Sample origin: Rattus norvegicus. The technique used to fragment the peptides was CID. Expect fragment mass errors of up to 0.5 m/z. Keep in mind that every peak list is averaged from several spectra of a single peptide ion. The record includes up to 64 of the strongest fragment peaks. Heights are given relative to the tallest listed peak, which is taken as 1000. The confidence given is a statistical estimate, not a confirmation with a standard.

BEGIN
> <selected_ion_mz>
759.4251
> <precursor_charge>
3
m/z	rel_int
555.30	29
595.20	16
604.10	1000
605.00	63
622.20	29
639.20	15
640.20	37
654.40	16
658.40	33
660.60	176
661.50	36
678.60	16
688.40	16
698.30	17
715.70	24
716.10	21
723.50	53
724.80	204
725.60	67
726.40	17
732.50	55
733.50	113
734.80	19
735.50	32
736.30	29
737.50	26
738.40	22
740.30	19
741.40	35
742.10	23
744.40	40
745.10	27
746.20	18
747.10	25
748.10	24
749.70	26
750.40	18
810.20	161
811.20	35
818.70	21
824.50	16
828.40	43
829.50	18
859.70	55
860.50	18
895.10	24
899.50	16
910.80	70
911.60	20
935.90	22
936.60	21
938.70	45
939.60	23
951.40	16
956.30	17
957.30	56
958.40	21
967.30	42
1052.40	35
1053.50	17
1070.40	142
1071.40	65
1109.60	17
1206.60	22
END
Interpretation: SSLLSAVLGELPPTSGLVSVHGR
Estimated probability: 98%
Share of listed intensity explained: 57%
Bonds covered: 5 of 22
From protein: ATP-binding cassette subfamily C member 4 (Abcc4, F1M3J4)
Residues: 452-474
Order taken from the database: S1-S5, A6-V7, L8-G9, P12-R23
Ion assignments: 1206.60 = y_12, 604.10 = y_12^2, 660.60 = y_13^2, 724.80 = y_14^2, 895.10 = y_18^2, 658.40 = b_7, 828.40 = b_9, 957.30 = b_10, 1070.40 = b_11, 640.20 = b_7-H2O, 810.20 = y_16^2 or b_9-H2O, 829.50 = b_9 iso1, 958.40 = b_10 iso1, 1071.40 = b_11 iso1